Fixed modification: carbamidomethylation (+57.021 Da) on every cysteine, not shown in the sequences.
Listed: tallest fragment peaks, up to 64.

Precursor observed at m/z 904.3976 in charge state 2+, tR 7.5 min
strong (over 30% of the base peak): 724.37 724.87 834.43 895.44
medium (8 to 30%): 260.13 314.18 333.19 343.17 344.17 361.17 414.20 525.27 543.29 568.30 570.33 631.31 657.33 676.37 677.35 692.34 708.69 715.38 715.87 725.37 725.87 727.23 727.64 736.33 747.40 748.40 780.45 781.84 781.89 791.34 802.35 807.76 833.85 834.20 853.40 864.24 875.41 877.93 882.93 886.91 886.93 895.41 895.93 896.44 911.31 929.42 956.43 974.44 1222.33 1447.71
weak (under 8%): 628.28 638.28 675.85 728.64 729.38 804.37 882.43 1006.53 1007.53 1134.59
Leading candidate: N[+0.9840]GSTPDTQTASAGSDNVGK - 0.85; else anything else - 0.15
Modified residues: deamidation on N1
Chemical formula: C70H114N22O34
Monoisotopic mass: 1806.7868 Da
Precursor error: -3.4 ppm
Share of listed intensity explained: 38%
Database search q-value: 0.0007
Organism: Saccharomyces cerevisiae
Measured neutral mass: 1806.781 Da
Assignments:
* 260.13 = b3
* 333.19 = a4
* 343.17 = b4-18
* 361.17 = b4
* 657.33 = b7-17
* 675.85 = y14^2+
* 676.37 = y7
* 677.35 = y7 13C
* 724.37 = y15^2+
* 729.38 = y8-18
* 747.40 = y8
* 802.35 = b8
* 834.43 = y9
* 875.41 = a9
* 895.44 = prec-18^2+
* 956.43 = b10-18
* 974.44 = b10
* 1006.53 = y11
* 1134.59 = y12
* 1447.71 = y15

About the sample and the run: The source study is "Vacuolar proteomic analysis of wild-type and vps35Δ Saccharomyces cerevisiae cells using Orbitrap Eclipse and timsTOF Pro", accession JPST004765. Source species: Saccharomyces cerevisiae. Conditions of this sample: strain: BY4741; material: isolated vacuoles; genotype: vps35 deletion; time: stationary phase. Peptides were generated by digestion with trypsin. Expect fragment mass errors of up to 0.5 m/z.